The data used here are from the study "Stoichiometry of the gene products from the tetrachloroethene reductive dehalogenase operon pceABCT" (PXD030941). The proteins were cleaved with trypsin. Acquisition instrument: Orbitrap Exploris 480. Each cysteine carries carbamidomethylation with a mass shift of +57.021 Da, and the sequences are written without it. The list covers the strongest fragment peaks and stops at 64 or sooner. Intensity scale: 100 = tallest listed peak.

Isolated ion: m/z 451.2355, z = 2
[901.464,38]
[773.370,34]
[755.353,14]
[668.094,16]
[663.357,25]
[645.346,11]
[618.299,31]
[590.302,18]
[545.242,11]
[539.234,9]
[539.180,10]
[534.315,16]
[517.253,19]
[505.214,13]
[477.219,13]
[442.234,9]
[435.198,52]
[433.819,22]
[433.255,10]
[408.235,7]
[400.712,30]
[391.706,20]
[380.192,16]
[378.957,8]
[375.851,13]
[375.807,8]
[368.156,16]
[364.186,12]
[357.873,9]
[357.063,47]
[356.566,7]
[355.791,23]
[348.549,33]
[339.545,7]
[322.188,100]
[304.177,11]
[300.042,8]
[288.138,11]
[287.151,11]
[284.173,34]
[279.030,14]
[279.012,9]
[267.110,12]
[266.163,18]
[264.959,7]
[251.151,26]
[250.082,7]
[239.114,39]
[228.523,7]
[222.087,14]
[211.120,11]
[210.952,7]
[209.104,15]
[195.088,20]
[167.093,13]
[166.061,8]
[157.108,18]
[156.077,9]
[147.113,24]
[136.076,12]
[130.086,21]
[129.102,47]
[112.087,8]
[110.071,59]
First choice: THEHLHK - 99%
Modifications: none
Monoisotopic mass: 900.4566 Da
Bond coverage: 6 of 6
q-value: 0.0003
Precursor neutral mass: 900.456 Da
Order not fixed by the main ion series: none
Explained peaks:
[901.464,38] = p
[773.370,34] = unassigned
[755.353,14] = b6
[668.094,16] = unassigned
[663.357,25] = y5
[645.346,11] = y5-H2O
[618.299,31] = b5
[590.302,18] = a5
[545.242,11] = unassigned
[539.234,9] = unassigned
[539.180,10] = unassigned
[534.315,16] = y4
[517.253,19] = internal HEHL
[505.214,13] = b4
[477.219,13] = a4
[442.234,9] = p-H2O^2+
[435.198,52] = unassigned
[433.819,22] = unassigned
[433.255,10] = unassigned
[408.235,7] = unassigned
[400.712,30] = y6^2+
[391.706,20] = y6-H2O^2+
[380.192,16] = internal EHL
[378.957,8] = unassigned
[375.851,13] = unassigned
[375.807,8] = unassigned
[368.156,16] = b3
[364.186,12] = unassigned
[357.873,9] = unassigned
[357.063,47] = unassigned
[356.566,7] = unassigned
[355.791,23] = unassigned
[348.549,33] = unassigned
[339.545,7] = unassigned
[322.188,100] = unassigned
[304.177,11] = unassigned
[300.042,8] = unassigned
[288.138,11] = unassigned
[287.151,11] = unassigned
[284.173,34] = y2
[279.030,14] = unassigned
[279.012,9] = unassigned
[267.110,12] = unassigned
[266.163,18] = y2-H2O
[264.959,7] = unassigned
[251.151,26] = unassigned
[250.082,7] = unassigned
[239.114,39] = b2
[228.523,7] = unassigned
[222.087,14] = unassigned
[211.120,11] = a2
[210.952,7] = unassigned
[209.104,15] = unassigned
[195.088,20] = unassigned
[167.093,13] = unassigned
[166.061,8] = unassigned
[157.108,18] = unassigned
[156.077,9] = unassigned
[147.113,24] = y1
[136.076,12] = unassigned
[130.086,21] = y1-NH3
[129.102,47] = y1-H2O
[112.087,8] = unassigned
[110.071,59] = immonium H